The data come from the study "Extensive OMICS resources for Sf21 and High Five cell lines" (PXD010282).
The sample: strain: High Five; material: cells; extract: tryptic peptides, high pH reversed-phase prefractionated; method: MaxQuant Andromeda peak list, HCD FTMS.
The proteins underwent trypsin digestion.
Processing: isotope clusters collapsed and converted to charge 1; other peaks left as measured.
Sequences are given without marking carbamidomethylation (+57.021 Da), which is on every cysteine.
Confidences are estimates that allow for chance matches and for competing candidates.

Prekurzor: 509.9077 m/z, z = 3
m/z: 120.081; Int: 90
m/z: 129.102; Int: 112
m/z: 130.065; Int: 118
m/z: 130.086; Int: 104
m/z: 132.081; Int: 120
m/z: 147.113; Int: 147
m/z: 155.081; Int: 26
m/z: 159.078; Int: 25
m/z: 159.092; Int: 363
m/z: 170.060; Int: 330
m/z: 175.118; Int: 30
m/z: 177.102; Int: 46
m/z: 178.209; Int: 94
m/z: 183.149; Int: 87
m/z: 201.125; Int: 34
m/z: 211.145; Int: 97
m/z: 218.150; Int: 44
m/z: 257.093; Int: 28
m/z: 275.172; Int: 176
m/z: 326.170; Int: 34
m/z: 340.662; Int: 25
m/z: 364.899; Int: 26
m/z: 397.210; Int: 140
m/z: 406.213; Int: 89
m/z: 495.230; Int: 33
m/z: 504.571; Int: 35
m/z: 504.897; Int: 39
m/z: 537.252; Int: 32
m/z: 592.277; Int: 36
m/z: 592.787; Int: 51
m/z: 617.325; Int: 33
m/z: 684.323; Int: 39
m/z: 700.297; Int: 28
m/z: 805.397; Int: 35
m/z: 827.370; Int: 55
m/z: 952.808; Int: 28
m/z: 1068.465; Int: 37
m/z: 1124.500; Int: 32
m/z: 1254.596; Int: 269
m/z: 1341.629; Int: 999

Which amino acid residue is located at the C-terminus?
K, that is, lysine.

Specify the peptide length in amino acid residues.
Length: 13 residues.

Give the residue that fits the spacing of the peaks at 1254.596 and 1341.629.
The gap equals 87.033 and corresponds to serine (S), which has a residue mass of 87.032.

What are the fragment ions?
147.113	y1
218.150	y2
275.172	y3
406.213	y4
537.252	y5
684.323	y6
1254.596	y11
1341.629	y12
129.102	y1-H2O
130.086	y1-NH3
201.125	y2-NH3
827.370	b7-NH3
159.078	internal-SA
120.081	immonium F
159.092	immonium W

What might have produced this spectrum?
WSALRDDFMMGAK (prob. 99%)

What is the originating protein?
RRP15-like protein (LOC118275574, A0A9R0EPY2, Spodoptera frugiperda), residues 277 to 289 (other genes whose proteins hold it: 3).

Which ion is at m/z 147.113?
mz=147.113; ion=y1; description=the last residue (K), charge 1+